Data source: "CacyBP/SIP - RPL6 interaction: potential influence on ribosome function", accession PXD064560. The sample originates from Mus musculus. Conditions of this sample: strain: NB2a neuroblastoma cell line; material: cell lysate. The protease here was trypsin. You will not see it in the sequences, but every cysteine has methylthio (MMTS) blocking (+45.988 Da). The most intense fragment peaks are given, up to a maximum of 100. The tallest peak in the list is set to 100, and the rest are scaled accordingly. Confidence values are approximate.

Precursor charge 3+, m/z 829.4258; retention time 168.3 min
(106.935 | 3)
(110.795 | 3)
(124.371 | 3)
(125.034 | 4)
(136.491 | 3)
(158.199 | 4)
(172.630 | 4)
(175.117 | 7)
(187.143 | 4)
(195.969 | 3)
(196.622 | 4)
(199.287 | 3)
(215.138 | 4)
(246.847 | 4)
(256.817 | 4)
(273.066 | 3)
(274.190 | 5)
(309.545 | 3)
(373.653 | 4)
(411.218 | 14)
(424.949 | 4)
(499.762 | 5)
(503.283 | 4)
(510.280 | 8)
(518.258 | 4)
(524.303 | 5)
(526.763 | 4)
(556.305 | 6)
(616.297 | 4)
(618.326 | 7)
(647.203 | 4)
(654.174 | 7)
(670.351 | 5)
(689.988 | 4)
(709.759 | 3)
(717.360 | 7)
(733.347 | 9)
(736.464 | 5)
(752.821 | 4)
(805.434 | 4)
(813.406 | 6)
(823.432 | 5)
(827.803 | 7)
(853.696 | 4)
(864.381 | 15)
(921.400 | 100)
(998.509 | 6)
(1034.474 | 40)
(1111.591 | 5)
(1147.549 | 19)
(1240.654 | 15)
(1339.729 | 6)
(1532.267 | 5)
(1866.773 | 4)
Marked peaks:
m/z 921.400: y8+
m/z 1034.474: y9+
m/z 1240.654: b12+
m/z 864.381: y7+
m/z 733.347: y6+
m/z 618.326: y5+
m/z 717.360: b7+
m/z 175.117: y1+
m/z 1339.729: b13+
m/z 813.406: b8-NH3+
m/z 274.190: y2+
m/z 823.432: parent-H2O+++
m/z 187.143: a2+
m/z 215.138: b2+
Top hit: TLSNMGILPALEVILGMDDTQVR - 0.99
Elemental formula: C107H184N28O35S2
Bond coverage: 11 of 22
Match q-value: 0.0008
Protein: Serine/threonine-protein phosphatase 4 regulatory subunit 3A (Ppp4r3a, Q6P2K6)
Location: 356-378
Taxon: Mus musculus